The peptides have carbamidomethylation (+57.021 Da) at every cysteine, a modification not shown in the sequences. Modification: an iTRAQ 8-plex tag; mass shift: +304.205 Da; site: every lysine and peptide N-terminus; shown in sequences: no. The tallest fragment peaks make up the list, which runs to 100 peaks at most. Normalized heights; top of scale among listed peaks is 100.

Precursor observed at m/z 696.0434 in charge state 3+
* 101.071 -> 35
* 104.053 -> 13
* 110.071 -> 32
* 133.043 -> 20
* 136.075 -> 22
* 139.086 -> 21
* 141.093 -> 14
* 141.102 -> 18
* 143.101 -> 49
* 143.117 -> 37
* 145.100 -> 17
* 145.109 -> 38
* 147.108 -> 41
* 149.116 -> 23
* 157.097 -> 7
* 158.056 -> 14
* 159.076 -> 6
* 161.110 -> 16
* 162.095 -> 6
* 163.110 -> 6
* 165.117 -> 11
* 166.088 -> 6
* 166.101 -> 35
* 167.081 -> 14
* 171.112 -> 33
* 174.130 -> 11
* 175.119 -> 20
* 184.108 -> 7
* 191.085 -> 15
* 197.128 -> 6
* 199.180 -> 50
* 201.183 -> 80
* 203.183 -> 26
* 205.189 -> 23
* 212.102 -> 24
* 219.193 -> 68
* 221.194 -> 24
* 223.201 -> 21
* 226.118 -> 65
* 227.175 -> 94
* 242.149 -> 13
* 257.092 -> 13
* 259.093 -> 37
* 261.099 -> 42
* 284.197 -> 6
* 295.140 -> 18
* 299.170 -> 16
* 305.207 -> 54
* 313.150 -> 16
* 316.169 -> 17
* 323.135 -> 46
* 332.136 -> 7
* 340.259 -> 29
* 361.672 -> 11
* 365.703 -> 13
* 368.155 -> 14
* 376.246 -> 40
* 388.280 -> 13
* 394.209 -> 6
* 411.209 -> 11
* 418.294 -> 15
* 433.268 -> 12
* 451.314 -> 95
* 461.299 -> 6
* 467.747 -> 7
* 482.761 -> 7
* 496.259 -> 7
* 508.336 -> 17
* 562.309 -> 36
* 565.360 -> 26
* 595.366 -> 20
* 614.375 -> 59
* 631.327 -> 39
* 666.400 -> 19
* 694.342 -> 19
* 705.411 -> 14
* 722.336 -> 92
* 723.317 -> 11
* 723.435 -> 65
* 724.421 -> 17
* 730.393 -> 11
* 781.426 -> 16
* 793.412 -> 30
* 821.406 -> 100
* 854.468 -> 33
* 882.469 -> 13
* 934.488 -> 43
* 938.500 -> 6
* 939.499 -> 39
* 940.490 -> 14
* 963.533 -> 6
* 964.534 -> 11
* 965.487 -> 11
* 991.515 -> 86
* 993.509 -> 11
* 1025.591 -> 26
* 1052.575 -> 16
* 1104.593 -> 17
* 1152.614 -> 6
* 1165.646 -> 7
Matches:
- AGQ(+0.98)CVIGLQMGTNK | high, 99%
Molecular formula: C74[13C]14H152N24[15N]2O27S2
Precursor mass error: -4.2 ppm
Cleavages seen: 13 of 13
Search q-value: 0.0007
Precursor neutral mass: 2085.108 Da
Fragment assignments:
ion	m/z
b5	821.41
y1	451.31
b4	722.34
b7	991.52
y4	723.44
tag ion	305.21
b6	934.49
b1	376.25
b3	562.31
immonium Q	101.07
y5	854.47
a5	793.41
y2	565.36
immonium C(cam)	133.04
y3	666.40
a4	694.34
b8	1104.59
GLQ internal	299.17
y4-18	705.41
immonium M	104.05
b2	433.27
y6-17	965.49
y6-18^2	482.76
IGL internal	284.20
y8	1152.61

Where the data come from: The proteins had been digested by trypsin. Instrument | Q Exactive.